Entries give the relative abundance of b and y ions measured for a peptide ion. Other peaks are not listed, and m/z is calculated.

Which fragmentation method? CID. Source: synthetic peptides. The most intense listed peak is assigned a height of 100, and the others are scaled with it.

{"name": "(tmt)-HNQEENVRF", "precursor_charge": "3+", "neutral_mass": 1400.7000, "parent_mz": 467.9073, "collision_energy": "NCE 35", "msms": [
  {"mz": 166.086, "intensity": 5, "annotation": "y1"},
  {"mz": 184.118, "intensity": 4, "annotation": "b1++"},
  {"mz": 241.140, "intensity": 27, "annotation": "b2++"},
  {"mz": 268.153, "intensity": 1, "annotation": "y4++"},
  {"mz": 305.169, "intensity": 99, "annotation": "b3++"},
  {"mz": 322.187, "intensity": 27, "annotation": "y2"},
  {"mz": 332.674, "intensity": 2, "annotation": "y5++"},
  {"mz": 367.229, "intensity": 68, "annotation": "b1"},
  {"mz": 369.690, "intensity": 100, "annotation": "b4++"},
  {"mz": 397.196, "intensity": 4, "annotation": "y6++"},
  {"mz": 421.256, "intensity": 23, "annotation": "y3"},
  {"mz": 434.212, "intensity": 51, "annotation": "b5++"},
  {"mz": 461.225, "intensity": 4, "annotation": "y7++"},
  {"mz": 481.272, "intensity": 27, "annotation": "b2"},
  {"mz": 491.233, "intensity": 19, "annotation": "b6++"},
  {"mz": 518.246, "intensity": 12, "annotation": "y8++"},
  {"mz": 535.299, "intensity": 55, "annotation": "y4"},
  {"mz": 540.767, "intensity": 7, "annotation": "b7++"},
  {"mz": 609.331, "intensity": 8, "annotation": "b3"},
  {"mz": 618.818, "intensity": 9, "annotation": "b8++"},
  {"mz": 664.341, "intensity": 79, "annotation": "y5"},
  {"mz": 738.373, "intensity": 3, "annotation": "b4"},
  {"mz": 793.384, "intensity": 56, "annotation": "y6"},
  {"mz": 921.442, "intensity": 4, "annotation": "y7"}
]}

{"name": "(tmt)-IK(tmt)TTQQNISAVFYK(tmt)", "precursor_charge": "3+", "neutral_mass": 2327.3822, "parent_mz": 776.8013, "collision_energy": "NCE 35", "msms": [
  {"mz": 343.254, "intensity": 3, "annotation": "b1"},
  {"mz": 350.760, "intensity": 2, "annotation": "b2++"},
  {"mz": 376.276, "intensity": 14, "annotation": "y1"},
  {"mz": 401.284, "intensity": 2, "annotation": "b3++"},
  {"mz": 428.760, "intensity": 1, "annotation": "y5++"},
  {"mz": 451.807, "intensity": 2, "annotation": "b4++"},
  {"mz": 515.837, "intensity": 10, "annotation": "b5++"},
  {"mz": 528.818, "intensity": 1, "annotation": "y7++"},
  {"mz": 539.339, "intensity": 32, "annotation": "y2"},
  {"mz": 579.866, "intensity": 12, "annotation": "b6++"},
  {"mz": 585.840, "intensity": 1, "annotation": "y8++"},
  {"mz": 636.887, "intensity": 99, "annotation": "b7++"},
  {"mz": 686.407, "intensity": 65, "annotation": "y3"},
  {"mz": 693.429, "intensity": 100, "annotation": "b8++"},
  {"mz": 700.512, "intensity": 6, "annotation": "b2"},
  {"mz": 713.898, "intensity": 4, "annotation": "y10++"},
  {"mz": 736.945, "intensity": 38, "annotation": "b9++"},
  {"mz": 764.422, "intensity": 11, "annotation": "y11++"},
  {"mz": 785.476, "intensity": 26, "annotation": "y4"},
  {"mz": 801.560, "intensity": 2, "annotation": "b3"},
  {"mz": 814.946, "intensity": 1, "annotation": "y12++"},
  {"mz": 821.998, "intensity": 69, "annotation": "b11++"},
  {"mz": 856.513, "intensity": 20, "annotation": "y5"},
  {"mz": 895.532, "intensity": 29, "annotation": "b12++"},
  {"mz": 902.608, "intensity": 3, "annotation": "b4"},
  {"mz": 943.545, "intensity": 58, "annotation": "y6"},
  {"mz": 977.064, "intensity": 11, "annotation": "b13++"},
  {"mz": 993.575, "intensity": 9, "annotation": "y13++"},
  {"mz": 1030.666, "intensity": 4, "annotation": "b5"},
  {"mz": 1056.629, "intensity": 10, "annotation": "y7"},
  {"mz": 1158.725, "intensity": 3, "annotation": "b6"},
  {"mz": 1170.672, "intensity": 5, "annotation": "y8"},
  {"mz": 1272.768, "intensity": 2, "annotation": "b7"},
  {"mz": 1298.731, "intensity": 1, "annotation": "y9"},
  {"mz": 1385.852, "intensity": 1, "annotation": "b8"},
  {"mz": 1426.789, "intensity": 1, "annotation": "y10"}
]}

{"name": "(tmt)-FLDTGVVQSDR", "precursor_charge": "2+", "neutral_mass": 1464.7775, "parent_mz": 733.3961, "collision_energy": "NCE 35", "msms": [
  {"mz": 377.178, "intensity": 16, "annotation": "y3"},
  {"mz": 488.738, "intensity": 3, "annotation": "y9++"},
  {"mz": 490.323, "intensity": 10, "annotation": "b2"},
  {"mz": 505.237, "intensity": 4, "annotation": "y4"},
  {"mz": 604.305, "intensity": 7, "annotation": "y5"},
  {"mz": 605.350, "intensity": 100, "annotation": "b3"},
  {"mz": 703.373, "intensity": 2, "annotation": "y6"},
  {"mz": 706.397, "intensity": 5, "annotation": "b4"},
  {"mz": 760.395, "intensity": 6, "annotation": "y7"},
  {"mz": 763.419, "intensity": 5, "annotation": "b5"},
  {"mz": 861.442, "intensity": 85, "annotation": "y8"},
  {"mz": 862.487, "intensity": 56, "annotation": "b6"},
  {"mz": 961.556, "intensity": 15, "annotation": "b7"},
  {"mz": 976.469, "intensity": 13, "annotation": "y9"},
  {"mz": 1089.614, "intensity": 21, "annotation": "b8"},
  {"mz": 1176.646, "intensity": 1, "annotation": "b9"},
  {"mz": 1291.673, "intensity": 27, "annotation": "b10"}
]}

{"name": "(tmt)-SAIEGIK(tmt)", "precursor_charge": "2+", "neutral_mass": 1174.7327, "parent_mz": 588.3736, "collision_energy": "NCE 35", "msms": [
  {"mz": 317.202, "intensity": 23, "annotation": "b1"},
  {"mz": 376.276, "intensity": 74, "annotation": "y1"},
  {"mz": 388.239, "intensity": 41, "annotation": "b2"},
  {"mz": 430.276, "intensity": 1, "annotation": "y6++"},
  {"mz": 489.360, "intensity": 13, "annotation": "y2"},
  {"mz": 501.323, "intensity": 48, "annotation": "b3"},
  {"mz": 546.381, "intensity": 100, "annotation": "y3"},
  {"mz": 630.366, "intensity": 75, "annotation": "b4"},
  {"mz": 675.424, "intensity": 60, "annotation": "y4"},
  {"mz": 687.387, "intensity": 29, "annotation": "b5"},
  {"mz": 788.508, "intensity": 38, "annotation": "y5"},
  {"mz": 800.472, "intensity": 32, "annotation": "b6"},
  {"mz": 859.545, "intensity": 38, "annotation": "y6"}
]}

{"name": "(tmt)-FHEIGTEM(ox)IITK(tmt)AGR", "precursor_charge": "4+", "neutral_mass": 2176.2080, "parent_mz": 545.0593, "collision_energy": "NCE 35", "msms": [
  {"mz": 232.140, "intensity": 1, "annotation": "y2"},
  {"mz": 257.652, "intensity": 9, "annotation": "b2++"},
  {"mz": 303.178, "intensity": 3, "annotation": "y3"},
  {"mz": 322.174, "intensity": 47, "annotation": "b3++"},
  {"mz": 330.721, "intensity": 3, "annotation": "y4++"},
  {"mz": 377.239, "intensity": 4, "annotation": "b1"},
  {"mz": 378.716, "intensity": 35, "annotation": "b4++"},
  {"mz": 381.245, "intensity": 11, "annotation": "y5++"},
  {"mz": 407.226, "intensity": 14, "annotation": "b5++"},
  {"mz": 421.915, "intensity": 2, "annotation": "y9+++"},
  {"mz": 437.787, "intensity": 22, "annotation": "y6++"},
  {"mz": 455.597, "intensity": 2, "annotation": "y10+++"},
  {"mz": 457.750, "intensity": 5, "annotation": "b6++"},
  {"mz": 494.329, "intensity": 12, "annotation": "y7++"},
  {"mz": 512.299, "intensity": 9, "annotation": "y12+++"},
  {"mz": 514.298, "intensity": 29, "annotation": "b2"},
  {"mz": 522.272, "intensity": 11, "annotation": "b7++"},
  {"mz": 567.847, "intensity": 17, "annotation": "y8++"},
  {"mz": 595.789, "intensity": 8, "annotation": "b8++"},
  {"mz": 601.000, "intensity": 8, "annotation": "y14+++"},
  {"mz": 625.687, "intensity": 2, "annotation": "b12+++"},
  {"mz": 632.368, "intensity": 17, "annotation": "y9++"},
  {"mz": 643.340, "intensity": 23, "annotation": "b3"},
  {"mz": 649.366, "intensity": 1, "annotation": "b13+++"},
  {"mz": 652.331, "intensity": 6, "annotation": "b9++"},
  {"mz": 668.373, "intensity": 2, "annotation": "b14+++"},
  {"mz": 682.892, "intensity": 15, "annotation": "y10++"},
  {"mz": 711.403, "intensity": 100, "annotation": "y11++"},
  {"mz": 756.424, "intensity": 4, "annotation": "b4"},
  {"mz": 759.397, "intensity": 10, "annotation": "b11++"},
  {"mz": 767.945, "intensity": 23, "annotation": "y12++"},
  {"mz": 813.446, "intensity": 2, "annotation": "b5"},
  {"mz": 832.466, "intensity": 3, "annotation": "y13++"},
  {"mz": 914.493, "intensity": 1, "annotation": "b6"}
]}

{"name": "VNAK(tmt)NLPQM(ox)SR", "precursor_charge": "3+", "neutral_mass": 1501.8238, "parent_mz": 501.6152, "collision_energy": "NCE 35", "msms": [
  {"mz": 175.119, "intensity": 1, "annotation": "y1"},
  {"mz": 214.119, "intensity": 3, "annotation": "b2"},
  {"mz": 285.156, "intensity": 3, "annotation": "b3"},
  {"mz": 317.652, "intensity": 13, "annotation": "y5++"},
  {"mz": 321.710, "intensity": 6, "annotation": "b4++"},
  {"mz": 374.195, "intensity": 3, "annotation": "y6++"},
  {"mz": 378.732, "intensity": 6, "annotation": "b5++"},
  {"mz": 409.186, "intensity": 2, "annotation": "y3"},
  {"mz": 431.216, "intensity": 3, "annotation": "y7++"},
  {"mz": 435.274, "intensity": 74, "annotation": "b6++"},
  {"mz": 483.800, "intensity": 6, "annotation": "b7++"},
  {"mz": 537.245, "intensity": 2, "annotation": "y4"},
  {"mz": 609.845, "intensity": 5, "annotation": "y8++"},
  {"mz": 621.347, "intensity": 1, "annotation": "b9++"},
  {"mz": 634.298, "intensity": 100, "annotation": "y5"},
  {"mz": 642.414, "intensity": 3, "annotation": "b4"},
  {"mz": 645.364, "intensity": 9, "annotation": "y9++"},
  {"mz": 664.863, "intensity": 4, "annotation": "b10++"},
  {"mz": 702.385, "intensity": 1, "annotation": "y10++"},
  {"mz": 747.382, "intensity": 4, "annotation": "y6"},
  {"mz": 756.457, "intensity": 1, "annotation": "b5"},
  {"mz": 861.425, "intensity": 4, "annotation": "y7"},
  {"mz": 869.541, "intensity": 3, "annotation": "b6"}
]}

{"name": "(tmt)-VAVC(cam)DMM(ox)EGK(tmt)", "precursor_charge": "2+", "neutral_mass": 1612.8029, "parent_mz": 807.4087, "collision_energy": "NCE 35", "msms": [
  {"mz": 329.239, "intensity": 15, "annotation": "b1"},
  {"mz": 376.276, "intensity": 6, "annotation": "y1"},
  {"mz": 400.276, "intensity": 17, "annotation": "b2"},
  {"mz": 433.297, "intensity": 22, "annotation": "y2"},
  {"mz": 499.344, "intensity": 15, "annotation": "b3"},
  {"mz": 562.340, "intensity": 6, "annotation": "y3"},
  {"mz": 659.375, "intensity": 7, "annotation": "b4"},
  {"mz": 709.375, "intensity": 4, "annotation": "y4"},
  {"mz": 774.402, "intensity": 100, "annotation": "b5"},
  {"mz": 840.416, "intensity": 27, "annotation": "y5"},
  {"mz": 905.442, "intensity": 6, "annotation": "b6"},
  {"mz": 955.443, "intensity": 5, "annotation": "y6"},
  {"mz": 1052.478, "intensity": 6, "annotation": "b7"},
  {"mz": 1115.473, "intensity": 16, "annotation": "y7"},
  {"mz": 1181.520, "intensity": 12, "annotation": "b8"},
  {"mz": 1214.542, "intensity": 10, "annotation": "y8"},
  {"mz": 1238.542, "intensity": 3, "annotation": "b9"},
  {"mz": 1285.579, "intensity": 19, "annotation": "y9"}
]}

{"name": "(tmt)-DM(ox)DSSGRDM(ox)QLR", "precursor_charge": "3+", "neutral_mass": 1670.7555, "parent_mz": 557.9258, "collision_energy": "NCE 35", "msms": [
  {"mz": 345.197, "intensity": 17, "annotation": "b1"},
  {"mz": 563.297, "intensity": 25, "annotation": "y4"},
  {"mz": 607.260, "intensity": 100, "annotation": "b3"},
  {"mz": 664.290, "intensity": 17, "annotation": "y11++"},
  {"mz": 678.324, "intensity": 8, "annotation": "y5"},
  {"mz": 692.787, "intensity": 17, "annotation": "b10++"},
  {"mz": 694.292, "intensity": 17, "annotation": "b4"},
  {"mz": 749.329, "intensity": 33, "annotation": "b11++"}
]}

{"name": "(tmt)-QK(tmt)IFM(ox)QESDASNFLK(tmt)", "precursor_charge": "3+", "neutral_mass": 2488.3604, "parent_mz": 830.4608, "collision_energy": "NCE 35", "msms": [
  {"mz": 358.229, "intensity": 7, "annotation": "b1"},
  {"mz": 376.276, "intensity": 33, "annotation": "y1"},
  {"mz": 488.323, "intensity": 13, "annotation": "b4++"},
  {"mz": 489.360, "intensity": 27, "annotation": "y2"},
  {"mz": 561.841, "intensity": 7, "annotation": "b5++"},
  {"mz": 636.428, "intensity": 20, "annotation": "y3"},
  {"mz": 690.391, "intensity": 40, "annotation": "b7++"},
  {"mz": 733.908, "intensity": 13, "annotation": "b8++"},
  {"mz": 750.471, "intensity": 27, "annotation": "y4"},
  {"mz": 791.421, "intensity": 100, "annotation": "b9++"},
  {"mz": 837.503, "intensity": 20, "annotation": "y5"},
  {"mz": 870.456, "intensity": 27, "annotation": "b11++"},
  {"mz": 908.540, "intensity": 40, "annotation": "y6"},
  {"mz": 927.477, "intensity": 27, "annotation": "b12++"},
  {"mz": 1001.011, "intensity": 40, "annotation": "b13++"},
  {"mz": 1023.567, "intensity": 7, "annotation": "y7"},
  {"mz": 1057.553, "intensity": 20, "annotation": "b14++"},
  {"mz": 1066.577, "intensity": 7, "annotation": "y14++"},
  {"mz": 1110.599, "intensity": 20, "annotation": "y8"}
]}

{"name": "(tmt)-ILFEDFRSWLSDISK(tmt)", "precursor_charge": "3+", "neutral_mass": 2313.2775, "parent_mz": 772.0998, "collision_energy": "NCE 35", "msms": [
  {"mz": 343.254, "intensity": 3, "annotation": "b1"},
  {"mz": 376.276, "intensity": 3, "annotation": "y1"},
  {"mz": 456.338, "intensity": 2, "annotation": "b2"},
  {"mz": 463.308, "intensity": 3, "annotation": "y2"},
  {"mz": 575.827, "intensity": 2, "annotation": "b7++"},
  {"mz": 576.392, "intensity": 14, "annotation": "y3"},
  {"mz": 603.407, "intensity": 2, "annotation": "b3"},
  {"mz": 691.419, "intensity": 2, "annotation": "y4"},
  {"mz": 712.382, "intensity": 1, "annotation": "b9++"},
  {"mz": 732.449, "intensity": 3, "annotation": "b4"},
  {"mz": 734.411, "intensity": 100, "annotation": "y10++"},
  {"mz": 778.451, "intensity": 2, "annotation": "y5"},
  {"mz": 791.925, "intensity": 2, "annotation": "y11++"},
  {"mz": 847.476, "intensity": 40, "annotation": "b5"},
  {"mz": 869.954, "intensity": 21, "annotation": "b12++"},
  {"mz": 891.535, "intensity": 2, "annotation": "y6"},
  {"mz": 926.496, "intensity": 1, "annotation": "b13++"},
  {"mz": 929.980, "intensity": 4, "annotation": "y13++"},
  {"mz": 986.523, "intensity": 8, "annotation": "y14++"},
  {"mz": 1164.646, "intensity": 2, "annotation": "y8"}
]}

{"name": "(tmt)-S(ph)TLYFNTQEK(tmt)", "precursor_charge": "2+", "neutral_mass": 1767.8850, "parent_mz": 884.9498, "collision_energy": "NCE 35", "msms": [
  {"mz": 376.276, "intensity": 44, "annotation": "y1"},
  {"mz": 397.169, "intensity": 28, "annotation": "b1"},
  {"mz": 498.216, "intensity": 2, "annotation": "b2"},
  {"mz": 505.318, "intensity": 22, "annotation": "y2"},
  {"mz": 579.803, "intensity": 7, "annotation": "y7++"},
  {"mz": 611.300, "intensity": 19, "annotation": "b3"},
  {"mz": 633.377, "intensity": 28, "annotation": "y3"},
  {"mz": 636.345, "intensity": 2, "annotation": "y8++"},
  {"mz": 734.425, "intensity": 58, "annotation": "y4"},
  {"mz": 774.364, "intensity": 50, "annotation": "b4"},
  {"mz": 848.468, "intensity": 77, "annotation": "y5"},
  {"mz": 921.432, "intensity": 29, "annotation": "b5"},
  {"mz": 995.536, "intensity": 100, "annotation": "y6"},
  {"mz": 1035.475, "intensity": 19, "annotation": "b6"},
  {"mz": 1136.523, "intensity": 1, "annotation": "b7"},
  {"mz": 1158.599, "intensity": 57, "annotation": "y7"},
  {"mz": 1264.581, "intensity": 5, "annotation": "b8"},
  {"mz": 1271.683, "intensity": 23, "annotation": "y8"},
  {"mz": 1372.731, "intensity": 42, "annotation": "y9"},
  {"mz": 1393.624, "intensity": 19, "annotation": "b9"}
]}

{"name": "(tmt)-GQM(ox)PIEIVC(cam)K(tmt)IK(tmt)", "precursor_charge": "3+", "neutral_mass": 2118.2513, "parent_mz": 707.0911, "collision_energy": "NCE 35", "msms": [
  {"mz": 287.192, "intensity": 3, "annotation": "b1"},
  {"mz": 376.276, "intensity": 40, "annotation": "y1"},
  {"mz": 415.250, "intensity": 8, "annotation": "b2"},
  {"mz": 423.812, "intensity": 4, "annotation": "y3++"},
  {"mz": 489.360, "intensity": 16, "annotation": "y2"},
  {"mz": 503.828, "intensity": 23, "annotation": "y4++"},
  {"mz": 553.362, "intensity": 10, "annotation": "y5++"},
  {"mz": 562.286, "intensity": 14, "annotation": "b3"},
  {"mz": 609.904, "intensity": 33, "annotation": "y6++"},
  {"mz": 659.338, "intensity": 7, "annotation": "b4"},
  {"mz": 674.425, "intensity": 100, "annotation": "y7++"},
  {"mz": 730.967, "intensity": 2, "annotation": "y8++"},
  {"mz": 772.422, "intensity": 4, "annotation": "b5"},
  {"mz": 779.494, "intensity": 27, "annotation": "y9++"},
  {"mz": 815.957, "intensity": 23, "annotation": "b10++"},
  {"mz": 846.618, "intensity": 3, "annotation": "y3"},
  {"mz": 853.011, "intensity": 7, "annotation": "y10++"},
  {"mz": 872.499, "intensity": 16, "annotation": "b11++"},
  {"mz": 901.465, "intensity": 10, "annotation": "b6"},
  {"mz": 917.041, "intensity": 6, "annotation": "y11++"},
  {"mz": 1006.648, "intensity": 7, "annotation": "y4"},
  {"mz": 1014.549, "intensity": 6, "annotation": "b7"},
  {"mz": 1105.717, "intensity": 3, "annotation": "y5"},
  {"mz": 1113.618, "intensity": 5, "annotation": "b8"},
  {"mz": 1218.801, "intensity": 2, "annotation": "y6"}
]}